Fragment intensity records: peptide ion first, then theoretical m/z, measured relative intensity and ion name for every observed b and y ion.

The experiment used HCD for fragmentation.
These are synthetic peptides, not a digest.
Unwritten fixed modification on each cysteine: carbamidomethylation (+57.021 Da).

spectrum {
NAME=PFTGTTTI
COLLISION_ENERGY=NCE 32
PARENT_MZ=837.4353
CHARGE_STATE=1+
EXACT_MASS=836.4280
233.150 150 <y2>
245.128 1000 <b2>
334.197 90 <y3>
346.176 690 <b3>
403.198 320 <b4>
492.266 70 <y5>
504.245 410 <b5>
593.314 160 <y6>
605.293 160 <b6>
706.341 90 <b7>
}

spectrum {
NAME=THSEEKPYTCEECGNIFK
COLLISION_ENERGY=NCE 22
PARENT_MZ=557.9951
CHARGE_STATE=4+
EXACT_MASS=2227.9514
147.113 140 <y1>
239.114 60 <b2>
294.181 230 <y2>
356.667 40 <b6^2>
369.684 240 <y6^2>
486.725 60 <b8^2>
497.873 160 <b12^3>
521.308 60 <y4>
537.249 330 <b9^2>
551.217 50 <b13^3>
578.330 660 <y5>
584.231 60 <b5>
617.264 670 <b10^2>
681.785 880 <b11^2>
738.360 1000 <y6>
746.306 510 <b12^2>
826.322 50 <b13^2>
867.403 210 <y7>
911.854 190 <b15^2>
968.396 50 <b16^2>
}

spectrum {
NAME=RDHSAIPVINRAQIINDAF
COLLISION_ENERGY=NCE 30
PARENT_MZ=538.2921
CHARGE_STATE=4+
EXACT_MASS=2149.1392
166.086 1000 <y1>
237.123 70 <y2>
340.677 290 <b6^2>
389.204 50 <b7^2>
438.738 100 <b8^2>
486.936 280 <b13^3>
495.280 30 <b9^2>
524.283 10 <y9^2>
524.630 220 <b14^3>
552.301 10 <b10^2>
562.325 40 <b15^3>
600.339 20 <b16^3>
630.352 50 <b11^2>
638.682 110 <b17^3>
665.871 50 <b12^2>
680.347 280 <b6>
729.900 410 <b13^2>
786.442 510 <b14^2>
842.984 190 <b15^2>
900.005 40 <b16^2>
957.519 310 <b17^2>
}

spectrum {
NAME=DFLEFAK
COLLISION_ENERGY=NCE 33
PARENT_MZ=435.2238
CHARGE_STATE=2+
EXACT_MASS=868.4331
147.113 400 <y1>
218.150 457 <y2>
263.103 314 <b2>
365.218 600 <y3>
494.261 543 <y4>
607.345 1000 <y5>
}

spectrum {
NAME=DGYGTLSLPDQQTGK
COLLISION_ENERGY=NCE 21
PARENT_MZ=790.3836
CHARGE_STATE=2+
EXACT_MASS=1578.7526
204.134 40 <y2>
305.182 50 <y3>
336.119 40 <b3>
393.140 40 <b4>
433.241 30 <y4>
494.188 90 <b5>
607.272 130 <b6>
622.828 20 <y12^2>
694.304 100 <b7>
704.359 50 <y13^2>
732.870 10 <y14^2>
773.379 1000 <y7>
807.388 120 <b8>
886.463 230 <y8>
973.495 500 <y9>
1086.579 200 <y10>
1187.627 60 <y11>
1244.648 90 <y12>
}

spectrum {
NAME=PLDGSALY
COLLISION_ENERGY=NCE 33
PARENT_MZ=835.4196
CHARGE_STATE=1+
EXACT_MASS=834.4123
182.081 200 <y1>
211.144 930 <b2>
295.165 210 <y2>
326.171 890 <b3>
383.193 620 <b4>
470.225 270 <b5>
541.262 1000 <b6>
625.283 210 <y6>
654.346 630 <b7>
738.367 270 <y7>
}

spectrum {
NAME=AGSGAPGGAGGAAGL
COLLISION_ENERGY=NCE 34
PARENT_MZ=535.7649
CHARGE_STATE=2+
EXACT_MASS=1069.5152
129.066 130 <b2>
132.102 800 <y1>
189.123 1000 <y2>
216.098 80 <b3>
260.160 150 <y3>
273.119 190 <b4>
331.198 20 <y4>
344.156 240 <b5>
441.209 30 <b6>
445.241 70 <y6>
498.231 30 <b7>
516.278 20 <y7>
555.252 60 <b8>
573.299 20 <y8>
626.289 50 <b9>
630.321 20 <y9>
683.311 40 <b10>
727.373 510 <y10>
740.332 150 <b11>
798.410 10 <y11>
811.369 220 <b12>
882.406 60 <b13>
939.428 60 <b14>
}

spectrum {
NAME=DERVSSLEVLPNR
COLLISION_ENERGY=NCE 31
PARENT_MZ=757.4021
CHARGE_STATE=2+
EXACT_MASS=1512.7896
175.119 40 <y1>
386.215 50 <y3>
401.178 20 <b3>
499.299 30 <y4>
598.367 40 <y5>
635.367 100 <y11^2>
699.889 1000 <y12^2>
727.410 20 <y6>
916.437 50 <b8>
927.526 10 <y8>
1014.558 50 <y9>
1015.505 40 <b9>
1113.626 40 <y10>
1128.589 70 <b10>
}

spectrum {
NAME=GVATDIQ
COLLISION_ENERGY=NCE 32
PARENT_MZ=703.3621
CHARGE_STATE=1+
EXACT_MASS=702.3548
147.076 1000 <y1>
157.097 350 <b2>
228.134 420 <b3>
260.160 610 <y2>
329.182 200 <b4>
444.209 550 <b5>
476.235 130 <y4>
557.293 190 <b6>
}

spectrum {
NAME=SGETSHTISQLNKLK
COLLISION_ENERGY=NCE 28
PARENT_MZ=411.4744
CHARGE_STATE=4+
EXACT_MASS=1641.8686
145.061 680 <b2>
147.113 420 <y1>
251.671 40 <y4^2>
260.197 270 <y2>
274.103 120 <b3>
300.125 20 <b6^2>
308.213 130 <y5^2>
372.242 30 <y6^2>
388.292 250 <y3>
394.572 120 <y10^3>
407.190 20 <b8^2>
415.758 250 <y7^2>
423.582 150 <y11^3>
450.707 60 <b9^2>
457.265 310 <y12^3>
472.300 70 <y8^2>
500.279 90 <y13^3>
502.335 1000 <y4>
519.286 210 <y14^3>
522.824 160 <y9^2>
591.354 390 <y10^2>
615.419 760 <y5>
634.870 260 <y11^2>
685.394 730 <y12^2>
700.290 80 <b7>
743.477 160 <y6>
813.374 90 <b8>
830.509 490 <y7>
943.594 100 <y8>
1044.641 120 <y9>
}